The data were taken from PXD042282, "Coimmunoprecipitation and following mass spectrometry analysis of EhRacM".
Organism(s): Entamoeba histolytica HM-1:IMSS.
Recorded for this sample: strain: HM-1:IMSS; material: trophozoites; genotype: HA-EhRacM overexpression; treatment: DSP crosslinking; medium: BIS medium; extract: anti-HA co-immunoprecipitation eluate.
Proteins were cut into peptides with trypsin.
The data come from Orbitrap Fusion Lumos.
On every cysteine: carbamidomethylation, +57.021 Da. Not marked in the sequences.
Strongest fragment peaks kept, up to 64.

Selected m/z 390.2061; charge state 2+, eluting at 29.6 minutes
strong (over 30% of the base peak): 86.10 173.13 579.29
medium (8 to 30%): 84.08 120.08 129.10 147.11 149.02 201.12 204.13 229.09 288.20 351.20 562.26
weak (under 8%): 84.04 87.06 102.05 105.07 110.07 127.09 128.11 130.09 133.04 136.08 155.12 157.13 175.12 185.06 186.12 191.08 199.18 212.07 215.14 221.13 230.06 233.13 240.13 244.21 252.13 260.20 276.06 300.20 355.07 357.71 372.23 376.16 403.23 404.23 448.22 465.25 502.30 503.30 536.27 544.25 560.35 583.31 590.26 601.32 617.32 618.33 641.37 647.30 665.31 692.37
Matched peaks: {"173.13": "a2", "86.10": "immonium L/I", "579.29": "y5", "229.09": "internal-NN", "351.20": "y3", "129.10": "y1-H2O", "562.26": "y5-NH3", "147.11": "y1", "120.08": "immonium F", "84.08": "immonium K-NH3", "201.12": "b2", "204.13": "y2", "87.06": "immonium N", "376.16": "internal-NNF", "130.09": "y1-NH3", "465.25": "y4", "692.37": "y6", "448.22": "y4-NH3", "186.12": "y2-H2O"}
Peptide: SINNFGK, secure
Chemical formula: C34H54N10O11
Precursor mass error: +0.4 ppm
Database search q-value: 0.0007
Source protein: Nucleolar protein 56 (EHI_122740, C4M5N2)
Location: 33-39